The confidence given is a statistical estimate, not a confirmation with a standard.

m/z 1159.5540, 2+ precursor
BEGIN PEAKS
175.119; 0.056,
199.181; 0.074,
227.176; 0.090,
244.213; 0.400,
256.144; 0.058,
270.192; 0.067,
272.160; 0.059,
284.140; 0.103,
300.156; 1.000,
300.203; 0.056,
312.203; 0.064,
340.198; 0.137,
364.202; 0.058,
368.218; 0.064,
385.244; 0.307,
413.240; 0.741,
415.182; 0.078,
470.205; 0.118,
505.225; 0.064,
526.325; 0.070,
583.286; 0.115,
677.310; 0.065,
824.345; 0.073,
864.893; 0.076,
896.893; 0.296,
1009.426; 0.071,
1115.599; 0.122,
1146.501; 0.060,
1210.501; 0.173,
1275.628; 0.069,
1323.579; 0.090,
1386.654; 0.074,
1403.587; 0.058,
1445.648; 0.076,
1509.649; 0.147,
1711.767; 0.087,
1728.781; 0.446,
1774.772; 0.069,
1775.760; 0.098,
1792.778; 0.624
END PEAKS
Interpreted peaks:
y(4) 505.225
y(6) +TA 677.310
y(7) +M(+15.99) 824.345
y(9) +NA 1009.426
y(11) +SN 1210.501
y(12) +I 1323.579
y(14) +GE 1509.649
y(16) +PW 1792.778
y(16)++ 896.893
b(3) +ADI 300.156
b(4) +I 413.240
b(5) +I 526.325
y(11)-CH4SO 1146.501
y(14)-CH4SO 1445.648
y(16)-CH4SO 1728.781
y(16)-H2O 1774.772
y(16)-NH3 1775.760
y(16)-CH4SO++ 864.893
a(3) 272.160
a(4) 385.244
internal II-CO 199.181
internal II 227.176
internal PW-CO 256.144
internal PW 284.140
internal PWGE 470.205
internal PWGEI 583.286
Rank 1: ADIIIPWGEISNNAM(+15.99)TADNEK [very strong]
Mods: oxidation on M15; Chemical formula: C99H156N26O36S; Theoretical neutral mass: 2317.0896 Da; Backbone bonds with an ion: 10 of 20; Observed mass: 2317.093 Da; Order not fixed by the main ion series: A1-I3, P6-W7, G8-E9, S11-N12, N13-A14, T16-A17, D18-K21

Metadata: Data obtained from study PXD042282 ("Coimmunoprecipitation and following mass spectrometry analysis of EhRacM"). Biological source: Entamoeba histolytica HM-1:IMSS. Experimental condition: strain: HM-1:IMSS; material: trophozoites; genotype: HA-EhRacM overexpression; treatment: DSP crosslinking; medium: BIS medium; extract: anti-HA co-immunoprecipitation eluate. Digestion was done with trypsin. Spectrometer: Orbitrap Fusion Lumos.